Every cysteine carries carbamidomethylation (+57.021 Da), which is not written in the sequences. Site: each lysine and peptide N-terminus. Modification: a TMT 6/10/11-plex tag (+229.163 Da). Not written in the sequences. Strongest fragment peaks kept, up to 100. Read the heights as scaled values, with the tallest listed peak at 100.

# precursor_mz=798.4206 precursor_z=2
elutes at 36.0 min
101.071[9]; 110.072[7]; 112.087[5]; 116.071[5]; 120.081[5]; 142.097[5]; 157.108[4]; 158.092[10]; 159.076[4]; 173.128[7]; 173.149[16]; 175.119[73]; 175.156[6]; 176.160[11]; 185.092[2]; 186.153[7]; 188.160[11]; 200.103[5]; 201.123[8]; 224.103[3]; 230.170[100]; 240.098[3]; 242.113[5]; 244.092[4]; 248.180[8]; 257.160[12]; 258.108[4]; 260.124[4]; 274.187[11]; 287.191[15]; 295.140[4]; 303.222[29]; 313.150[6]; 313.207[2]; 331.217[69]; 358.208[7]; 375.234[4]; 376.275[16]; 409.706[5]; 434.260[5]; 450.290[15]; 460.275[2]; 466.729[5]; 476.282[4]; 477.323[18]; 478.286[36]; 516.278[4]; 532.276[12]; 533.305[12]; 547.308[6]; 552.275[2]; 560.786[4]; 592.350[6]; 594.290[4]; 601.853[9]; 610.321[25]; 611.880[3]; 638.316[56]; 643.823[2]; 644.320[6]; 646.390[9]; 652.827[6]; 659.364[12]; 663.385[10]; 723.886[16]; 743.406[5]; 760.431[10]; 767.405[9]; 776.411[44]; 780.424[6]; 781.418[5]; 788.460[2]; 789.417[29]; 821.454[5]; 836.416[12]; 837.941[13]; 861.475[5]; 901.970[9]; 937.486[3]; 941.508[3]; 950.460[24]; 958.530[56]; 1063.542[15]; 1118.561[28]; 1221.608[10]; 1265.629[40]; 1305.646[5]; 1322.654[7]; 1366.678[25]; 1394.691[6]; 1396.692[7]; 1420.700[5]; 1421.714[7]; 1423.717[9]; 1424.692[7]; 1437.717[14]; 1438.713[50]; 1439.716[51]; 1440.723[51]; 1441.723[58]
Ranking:
1) TFCPTNLGTTVR: firm, 99%
Modifications: only the fixed ones
Chemical formula: C66[13C]4H115N18[15N]O21S
Precursor mass error: -4.6 ppm
Matched intensity: 54%
Backbone bonds with an ion: 11 of 11
Protein: Arginine kinase (Q9NH48)
Location: 269-280
Measured neutral mass: 1594.827 Da
What each peak is:
112.09 → imm(R-NH3)
120.08 → imm(F)
157.11 → y1-H2O
158.09 → y1-NH3
159.08 → internal-GT
173.13 → internal-TV-CO
175.12 → y1
201.12 → internal-TV
230.17 → intact tag
242.11 → internal-GTT-H2O
257.16 → y2-NH3
260.12 → internal-GTT
274.19 → y2
295.14 → internal-PTN-H2O
303.22 → a1
313.15 → internal-PTN
331.22 → b1
358.21 → y3-NH3
375.23 → y3
450.29 → a2
460.28 → b2-H2O
476.28 → y4
478.29 → b2
516.28 → y5-NH3
533.31 → y5
610.32 → a3
638.32 → b3
646.39 → y6
743.41 → y7-NH3
760.43 → y7
789.42 → parent-H2O^2
836.42 → b5
861.48 → y8
941.51 → y9-NH3
950.46 → b6
958.53 → y9
1063.54 → b7
1118.56 → y10
1221.61 → b9
1265.63 → y11
1322.65 → b10

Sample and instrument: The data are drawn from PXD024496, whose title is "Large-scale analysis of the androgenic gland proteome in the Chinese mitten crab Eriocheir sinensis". Species: Eriocheir sinensis. Sample conditions: material: androgenic gland. Digestion: trypsin. MS/MS on Q Exactive HF, fragmentation by HCD.